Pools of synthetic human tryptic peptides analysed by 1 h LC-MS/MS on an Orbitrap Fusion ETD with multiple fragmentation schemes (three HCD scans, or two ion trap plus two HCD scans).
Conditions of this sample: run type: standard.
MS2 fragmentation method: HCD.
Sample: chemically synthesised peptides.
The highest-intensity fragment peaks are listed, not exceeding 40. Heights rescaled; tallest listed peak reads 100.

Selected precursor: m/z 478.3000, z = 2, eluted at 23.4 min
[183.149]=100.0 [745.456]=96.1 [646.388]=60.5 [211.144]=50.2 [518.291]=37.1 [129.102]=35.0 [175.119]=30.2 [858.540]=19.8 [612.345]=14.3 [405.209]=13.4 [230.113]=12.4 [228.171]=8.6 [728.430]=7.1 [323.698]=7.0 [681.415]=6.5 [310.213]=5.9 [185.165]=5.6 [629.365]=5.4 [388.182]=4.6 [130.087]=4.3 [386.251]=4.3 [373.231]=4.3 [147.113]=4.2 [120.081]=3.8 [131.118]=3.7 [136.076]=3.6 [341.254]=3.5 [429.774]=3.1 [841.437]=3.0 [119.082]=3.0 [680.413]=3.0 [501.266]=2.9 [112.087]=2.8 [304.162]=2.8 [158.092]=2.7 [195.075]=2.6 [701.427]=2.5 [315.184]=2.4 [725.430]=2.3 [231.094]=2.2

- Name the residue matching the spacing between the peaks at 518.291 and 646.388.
  That is a gap of 128.097, so it matches lysine (K) (residue mass 128.095).

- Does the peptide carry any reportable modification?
  No modifications to list.

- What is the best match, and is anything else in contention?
  PIVKITER (confident, 99%)

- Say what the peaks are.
  112.087 imm. R-NH3
158.092 y1-NH3+
175.119 y1+
183.149 a2+
211.144 b2+
228.171 internal VK
304.162 y2+
310.213 b3+
315.184 y5-NH3++
323.698 y5++
341.254 internal IVK
373.231 y6++
388.182 y3-NH3+
405.209 y3+
429.774 y7++
501.266 y4-NH3+
518.291 y4+
629.365 y5-NH3+
646.388 y5+
728.430 y6-NH3+
745.456 y6+
858.540 y7+

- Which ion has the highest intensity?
  The peak at m/z 183.149 is the ion a2+, which here means the first 2 residues (PI), charge 1+, minus CO.

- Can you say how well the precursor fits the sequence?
  Taking 478.3004 as the calculated m/z, the error equals -0.8 ppm.